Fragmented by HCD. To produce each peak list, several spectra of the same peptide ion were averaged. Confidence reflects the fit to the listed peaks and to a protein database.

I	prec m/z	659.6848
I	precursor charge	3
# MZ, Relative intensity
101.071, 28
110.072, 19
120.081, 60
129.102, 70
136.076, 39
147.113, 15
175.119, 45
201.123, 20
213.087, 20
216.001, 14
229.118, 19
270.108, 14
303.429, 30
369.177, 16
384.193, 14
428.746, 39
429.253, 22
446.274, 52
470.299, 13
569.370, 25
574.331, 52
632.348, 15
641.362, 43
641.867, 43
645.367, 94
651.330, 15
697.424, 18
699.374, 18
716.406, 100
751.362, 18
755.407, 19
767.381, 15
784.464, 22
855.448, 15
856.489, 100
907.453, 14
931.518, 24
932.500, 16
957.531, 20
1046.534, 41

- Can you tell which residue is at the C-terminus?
  Residue: arginine (R).

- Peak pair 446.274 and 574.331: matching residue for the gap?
  The distance between the peaks is 128.057, which fits the residue mass of glutamine (Q), 128.059.

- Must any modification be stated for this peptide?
  Modifications to report: none.

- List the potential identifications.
  #1 KLLDVQSFDSQAAQSLAR | 99%

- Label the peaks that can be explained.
  101.071	imm Q
120.081	imm F
175.119	y1
201.123	internal-SL
229.118	internal-LD
446.274	y4
470.299	b4
569.370	b5
574.331	y5
645.367	y6
697.424	b6
699.374	y7-17
716.406	y7
784.464	b7
931.518	b8

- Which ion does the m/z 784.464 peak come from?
  The ion b7 accounts for m/z 784.464: the first 7 residues (KLLDVQS), charge 1+.